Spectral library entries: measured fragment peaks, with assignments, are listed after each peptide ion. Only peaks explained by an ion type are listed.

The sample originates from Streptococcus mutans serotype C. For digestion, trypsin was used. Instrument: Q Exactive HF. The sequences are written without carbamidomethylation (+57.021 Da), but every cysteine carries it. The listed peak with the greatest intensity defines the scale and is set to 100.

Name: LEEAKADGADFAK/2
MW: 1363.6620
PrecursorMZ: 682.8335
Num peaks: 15
120.081 48 Imm-F
129.102 91 y1-H2O+
130.086 16 y1-NH3+
147.113 20 y1+
200.139 19 y2-H2O+
215.139 59 a2+
218.149 32 y2+
243.133 100 b2+
372.178 28 b3+
608.302 33 y6+
723.328 25 y7+
794.363 83 y8+
922.459 25 y9+
993.498 26 y10+
1122.541 18 y11+
Estimated confidence: very high